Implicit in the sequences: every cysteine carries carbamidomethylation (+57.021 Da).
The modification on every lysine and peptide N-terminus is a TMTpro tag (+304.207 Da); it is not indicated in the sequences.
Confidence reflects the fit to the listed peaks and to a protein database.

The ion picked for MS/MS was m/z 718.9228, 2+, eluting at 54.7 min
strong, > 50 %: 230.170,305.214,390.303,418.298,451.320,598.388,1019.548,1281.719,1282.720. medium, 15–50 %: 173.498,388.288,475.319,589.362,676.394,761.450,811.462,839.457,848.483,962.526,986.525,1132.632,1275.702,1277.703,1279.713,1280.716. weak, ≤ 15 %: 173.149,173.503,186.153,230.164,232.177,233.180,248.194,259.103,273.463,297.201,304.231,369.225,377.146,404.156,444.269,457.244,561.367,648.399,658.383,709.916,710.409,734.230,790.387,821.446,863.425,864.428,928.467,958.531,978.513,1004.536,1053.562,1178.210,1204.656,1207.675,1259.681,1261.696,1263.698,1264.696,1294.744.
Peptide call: IGNSYFK (high, 99%)
PTMs: only the fixed ones
Elemental formula: C55[13C]14H107N11[15N]4O17
Theoretical neutral mass: 1435.8320 Da
Mass error: -0.7 ppm
Explained intensity: 57%
Cleavages seen: 6 of 6
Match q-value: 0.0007
Taxon: Rattus norvegicus
Residues whose order the peaks leave open: none
Matched peaks: 259.103 internal GNS, 305.214 whole tag, 390.303 a1, 418.298 b1, 451.320 y1, 475.319 b2, 561.367 a3, 589.362 b3, 598.388 y2, 648.399 a4, 658.383 b4-18, 676.394 b4, 709.916 precursor-18^2+, 710.409 precursor-17^2+, 761.450 y3, 811.462 a5, 821.446 b5-18, 839.457 b5, 848.483 y4, 958.531 a6, 962.526 y5, 986.525 b6, 1019.548 y6

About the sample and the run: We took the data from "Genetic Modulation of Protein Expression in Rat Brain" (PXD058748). Species of origin: Rattus norvegicus. Experimental condition: material: whole brain. Proteolysis was carried out with trypsin. Acquisition details: instrument Orbitrap Fusion, fragmentation HCD.